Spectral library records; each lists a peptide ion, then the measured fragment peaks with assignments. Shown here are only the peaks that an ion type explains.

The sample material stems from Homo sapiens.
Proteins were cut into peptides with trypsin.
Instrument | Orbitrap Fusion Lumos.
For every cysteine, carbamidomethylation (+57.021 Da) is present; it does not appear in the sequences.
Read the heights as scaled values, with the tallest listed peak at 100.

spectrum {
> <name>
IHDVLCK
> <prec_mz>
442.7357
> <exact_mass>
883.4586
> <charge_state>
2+
Peak m/z;Intensity;Annotation
110.071;32;immonium H
129.102;15;y1-H2O
130.086;7;y1-NH3
133.043;8;immonium C(cam)
147.113;12;y1
215.102;4;DV internal
223.155;21;a2
251.150;52;b2
253.093;9;HD internal
289.133;3;y2-H2O
290.117;3;y2-NH3
307.144;24;y2
328.187;4;DVL internal
352.161;5;HDV internal
366.177;8;b3
386.196;100;y6++
420.228;12;y3
437.253;2;a4
465.245;13;b4
519.297;8;y4
578.333;3;b5
634.328;89;y5
771.380;11;y6
}
Match confidence: secure, 99%

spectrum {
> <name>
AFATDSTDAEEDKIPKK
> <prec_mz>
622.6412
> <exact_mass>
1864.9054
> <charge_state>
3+
Peak m/z;Intensity;Annotation
173.092;6;AT internal
191.118;100;a2
217.082;6;TD internal
219.113;40;b2
226.155;25;PK internal
270.109;6;ATD-H2O internal
275.208;6;y2
286.105;5;TDS-H2O internal
288.120;3;ATD internal
290.151;8;b3
304.114;5;TDS internal
354.252;3;y3-H2O
372.262;45;y3
375.152;3;ATDS internal
419.143;2;DSTD internal
485.347;7;y4
529.303;3;y9++
613.445;5;y5
680.855;10;y12++
728.475;5;y6
738.370;13;y13++
788.897;16;y14++
789.396;19;y14++ iso1
815.408;6;y15-H2O++
824.413;32;y15++
857.518;7;y7
986.560;9;y8
1057.593;10;y9
1172.630;10;y10
1273.681;4;y11
1360.720;4;y12
}
Match confidence: secure, 99%

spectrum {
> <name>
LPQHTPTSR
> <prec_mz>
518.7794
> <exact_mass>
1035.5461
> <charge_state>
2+
Peak m/z;Intensity;Annotation
101.070;10;immonium Q
110.071;9;immonium H
175.119;9;y1
183.149;13;a2
198.122;4;PQ-CO internal
211.143;10;b2
226.118;21;PQ internal
321.193;10;b3-H2O
339.202;5;b3
340.678;10;y6-H2O++
349.683;10;y6++
363.180;4;PQH internal
404.706;19;y7-H2O++
405.202;20;y7-NH3++
413.712;7;y7++
453.233;24;y8-H2O++
460.252;43;y4
462.238;100;y8++
464.226;3;PQHT internal
509.776;22;prec-H2O++
543.285;3;y5-H2O
559.301;3;b5-H2O
561.299;42;y5
577.310;8;b5
680.347;6;y6-H2O
698.358;72;y6
826.416;39;y7
923.472;10;y8
}
Match confidence: secure, 99%